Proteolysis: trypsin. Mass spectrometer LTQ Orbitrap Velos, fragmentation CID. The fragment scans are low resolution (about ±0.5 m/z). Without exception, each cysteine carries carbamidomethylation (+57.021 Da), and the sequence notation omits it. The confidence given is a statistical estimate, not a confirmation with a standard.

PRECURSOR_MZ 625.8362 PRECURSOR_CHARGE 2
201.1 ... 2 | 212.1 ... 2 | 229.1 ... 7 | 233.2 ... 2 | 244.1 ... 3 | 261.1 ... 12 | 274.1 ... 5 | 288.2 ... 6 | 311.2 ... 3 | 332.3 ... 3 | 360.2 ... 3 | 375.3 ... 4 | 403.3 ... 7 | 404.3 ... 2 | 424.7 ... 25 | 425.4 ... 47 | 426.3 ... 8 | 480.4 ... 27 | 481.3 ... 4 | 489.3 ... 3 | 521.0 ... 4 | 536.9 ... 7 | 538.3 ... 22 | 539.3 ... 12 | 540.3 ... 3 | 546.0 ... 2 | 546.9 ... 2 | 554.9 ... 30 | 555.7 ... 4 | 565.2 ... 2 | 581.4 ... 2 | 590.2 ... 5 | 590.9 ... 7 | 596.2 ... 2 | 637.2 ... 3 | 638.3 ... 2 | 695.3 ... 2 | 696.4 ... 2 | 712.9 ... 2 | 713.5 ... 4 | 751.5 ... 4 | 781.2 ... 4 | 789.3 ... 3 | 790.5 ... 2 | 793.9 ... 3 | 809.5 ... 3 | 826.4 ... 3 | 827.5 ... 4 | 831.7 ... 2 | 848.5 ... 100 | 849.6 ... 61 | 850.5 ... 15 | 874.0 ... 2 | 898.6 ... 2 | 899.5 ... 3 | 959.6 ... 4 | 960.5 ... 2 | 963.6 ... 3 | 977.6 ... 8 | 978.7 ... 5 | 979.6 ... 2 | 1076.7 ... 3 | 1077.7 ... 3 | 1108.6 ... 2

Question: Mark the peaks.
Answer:
288.2 → y2 +IR
425.4 → y3 +H
538.3 → y4 +I
751.5 → y6 +NV
848.5 → y7 +P
424.7 → y7^2+
977.6 → y8 +E
489.3 → y8^2+
554.9 → y9^2+ +M
274.1 → b3 +AAM
403.3 → b4 +E
713.5 → b7 +PNV
826.4 → b8 +I
963.6 → b9 +H
1076.7 → b10 +I
959.6 → y8-18
480.4 → y8-18^2+
596.2 → b6-18
695.3 → b7-18
696.4 → b7-17
809.5 → b8-17
375.3 → a4
404.3 → b4 iso1
426.3 → y3 iso1
849.6 → y7 iso1
978.7 → y8 iso1

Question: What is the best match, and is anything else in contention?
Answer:
#1 AAMEPNVIHIR, firm, 99%

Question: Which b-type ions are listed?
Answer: b3, b4, b7, b8, b9 and b10.

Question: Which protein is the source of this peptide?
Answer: Polycystin family receptor for egg jelly (A0A8D0Z542), residues 279 to 289; the same sequence is also encoded elsewhere (other genes: 3).

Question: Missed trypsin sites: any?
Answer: There are none.

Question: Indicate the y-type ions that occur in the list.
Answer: y2, y3, y4, y6, y7, y8 and y9.